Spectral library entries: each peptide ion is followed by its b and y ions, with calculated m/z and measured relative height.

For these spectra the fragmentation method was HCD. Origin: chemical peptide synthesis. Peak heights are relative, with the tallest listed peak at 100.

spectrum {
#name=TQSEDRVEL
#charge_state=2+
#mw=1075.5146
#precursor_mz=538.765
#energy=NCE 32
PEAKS
* (132.102,5) <y1>
* (230.114,23) <b2>
* (317.146,2) <b3>
* (516.314,6) <y4>
* (631.341,11) <y5>
* (717.316,4) <b6>
* (760.384,12) <y6>
* (816.385,2) <b7>
* (847.416,100) <y7>
* (945.427,3) <b8>
* (975.474,2) <y8>
}

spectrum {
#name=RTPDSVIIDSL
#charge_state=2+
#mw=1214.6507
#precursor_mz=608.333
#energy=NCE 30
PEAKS
* (132.102,14) <y1>
* (219.134,44) <y2>
* (258.156,3) <b2>
* (328.672,9) <b6²⁺>
* (334.161,12) <y3>
* (385.214,17) <b7²⁺>
* (441.756,8) <b8²⁺>
* (447.245,6) <y4>
* (470.236,8) <b4>
* (499.269,2) <b9²⁺>
* (542.785,3) <b10²⁺>
* (557.268,8) <b5>
* (560.329,2) <y5>
* (656.336,79) <b6>
* (769.420,100) <b7>
* (882.504,45) <b8>
* (997.531,43) <b9>
* (1084.563,9) <b10>
}

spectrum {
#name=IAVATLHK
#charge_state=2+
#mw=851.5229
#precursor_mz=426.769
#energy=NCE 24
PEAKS
* (147.113,4) <y1>
* (185.128,63) <b2>
* (284.172,5) <y2>
* (284.197,8) <b3>
* (334.708,31) <y6²⁺>
* (355.234,2) <b4>
* (370.227,19) <y7²⁺>
* (397.256,3) <y3>
* (498.303,13) <y4>
* (569.341,47) <y5>
* (668.409,100) <y6>
* (706.425,3) <b7>
* (739.446,54) <y7>
}

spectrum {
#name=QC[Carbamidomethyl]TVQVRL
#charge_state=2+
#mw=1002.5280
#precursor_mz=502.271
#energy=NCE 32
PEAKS
* (132.102,4) <y1>
* (288.203,20) <y2>
* (289.096,10) <b2>
* (307.703,3) <y5²⁺>
* (387.271,33) <y3>
* (390.144,2) <b3>
* (436.724,64) <b7²⁺>
* (438.242,2) <y7²⁺>
* (515.330,100) <y4>
* (614.398,47) <y5>
* (715.446,94) <y6>
* (875.477,18) <y7>
}

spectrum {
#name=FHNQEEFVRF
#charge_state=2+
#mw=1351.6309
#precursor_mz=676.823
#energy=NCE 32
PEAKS
* (166.086,4) <y1>
* (285.135,68) <b2>
* (322.187,6) <y2>
* (399.178,9) <b3>
* (421.256,3) <y3>
* (527.236,2) <b4>
* (568.324,8) <y4>
* (594.283,4) <b9²⁺>
* (603.289,44) <y9²⁺>
* (656.279,2) <b5>
* (697.367,13) <y5>
* (785.321,3) <b6>
* (826.409,15) <y6>
* (932.390,2) <b7>
* (954.468,25) <y7>
* (1031.458,1) <b8>
* (1068.511,100) <y8>
}

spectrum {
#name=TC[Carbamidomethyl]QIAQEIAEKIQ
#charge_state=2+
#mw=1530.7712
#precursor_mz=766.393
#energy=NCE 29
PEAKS
* (147.076,33) <y1>
* (260.160,30) <y2>
* (262.086,67) <b2>
* (388.255,52) <y3>
* (390.144,100) <b3>
* (503.228,46) <b4>
* (517.298,27) <y4>
* (574.265,19) <b5>
* (588.335,54) <y5>
* (635.854,4) <y11²⁺>
* (636.816,2) <b11²⁺>
* (693.358,3) <b12²⁺>
* (701.419,27) <y6>
* (702.324,9) <b6>
* (715.869,2) <y12²⁺>
* (830.462,24) <y7>
* (944.451,12) <b8>
* (958.520,24) <y8>
* (1015.488,8) <b9>
* (1029.557,62) <y9>
* (1142.642,21) <y10>
* (1144.530,11) <b10>
* (1270.700,17) <y11>
* (1272.625,3) <b11>
* (1385.709,10) <b12>
}

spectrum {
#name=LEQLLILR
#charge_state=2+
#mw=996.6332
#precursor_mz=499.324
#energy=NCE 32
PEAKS
* (175.119,16) <y1>
* (243.134,32) <b2>
* (288.203,18) <y2>
* (371.193,20) <b3>
* (401.287,30) <y3>
* (484.277,5) <b4>
* (514.371,53) <y4>
* (627.455,56) <y5>
* (755.514,100) <y6>
* (884.556,42) <y7>
}

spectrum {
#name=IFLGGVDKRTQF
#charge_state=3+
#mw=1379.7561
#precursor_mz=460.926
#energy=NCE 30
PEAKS
* (166.086,24) <y1>
* (261.160,19) <b2>
* (294.145,2) <y2>
* (340.198,4) <y5²⁺>
* (395.193,1) <y3>
* (397.711,3) <y6²⁺>
* (447.246,4) <y7²⁺>
* (475.756,12) <y8²⁺>
* (504.267,60) <y9²⁺>
* (551.294,5) <y4>
* (560.809,100) <y10²⁺>
* (634.343,62) <y11²⁺>
* (679.389,14) <y5>
* (794.416,16) <y6>
* (893.484,2) <y7>
* (950.505,3) <y8>
* (1007.527,19) <y9>
}

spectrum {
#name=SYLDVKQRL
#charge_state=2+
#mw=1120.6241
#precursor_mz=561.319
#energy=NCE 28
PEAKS
* (132.102,2) <y1>
* (251.103,72) <b2>
* (288.203,5) <y2>
* (322.216,14) <y5²⁺>
* (364.187,12) <b3>
* (379.730,19) <y6²⁺>
* (416.262,22) <y3>
* (436.272,79) <y7²⁺>
* (479.214,27) <b4>
* (495.772,15) <b8²⁺>
* (517.803,24) <y8²⁺>
* (544.357,49) <y4>
* (578.282,5) <b5>
* (643.425,48) <y5>
* (758.452,100) <y6>
* (834.436,3) <b7>
* (871.536,75) <y7>
}

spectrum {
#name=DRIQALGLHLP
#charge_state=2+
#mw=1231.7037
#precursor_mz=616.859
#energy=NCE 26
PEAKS
* (116.071,2) <y1>
* (229.155,5) <y2>
* (366.214,2) <y3>
* (502.785,100) <b9²⁺>
* (559.327,84) <b10²⁺>
* (697.399,1) <b6>
* (754.421,1) <b7>
* (867.505,11) <b8>
* (1004.564,5) <b9>
}

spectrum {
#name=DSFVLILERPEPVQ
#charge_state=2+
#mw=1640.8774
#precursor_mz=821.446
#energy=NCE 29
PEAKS
* (147.076,33) <y1>
* (203.066,3) <b2>
* (246.145,4) <y2>
* (343.198,39) <y3>
* (350.135,49) <b3>
* (449.203,54) <b4>
* (562.287,58) <b5>
* (569.293,23) <y5>
* (597.348,2) <y10²⁺>
* (675.371,30) <b6>
* (725.394,33) <y6>
* (788.455,9) <b7>
* (854.437,61) <y7>
* (917.498,3) <b8>
* (967.521,100) <y8>
* (1073.599,28) <b9>
* (1080.605,76) <y9>
* (1193.689,67) <y10>
* (1292.757,8) <y11>
* (1299.694,18) <b11>
* (1495.816,4) <b13>
}

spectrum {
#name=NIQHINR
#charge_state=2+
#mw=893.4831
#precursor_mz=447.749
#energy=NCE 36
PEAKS
* (175.119,40) <y1>
* (228.134,21) <b2>
* (270.156,27) <y4²⁺>
* (289.162,43) <y2>
* (334.185,5) <y5²⁺>
* (356.193,5) <b3>
* (402.246,66) <y3>
* (493.252,8) <b4>
* (539.305,100) <y4>
* (667.363,90) <y5>
* (780.448,4) <y6>
}

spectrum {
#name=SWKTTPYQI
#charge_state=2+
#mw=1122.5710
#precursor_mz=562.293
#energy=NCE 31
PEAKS
* (132.102,75) <y1>
* (260.160,54) <y2>
* (274.119,100) <b2>
* (402.214,17) <b3>
* (432.716,21) <b7²⁺>
* (503.261,58) <b4>
* (520.277,62) <y4>
* (604.309,100) <b5>
* (621.324,12) <y5>
* (701.362,38) <b6>
* (850.467,88) <y7>
* (864.425,79) <b7>
* (992.484,25) <b8>
}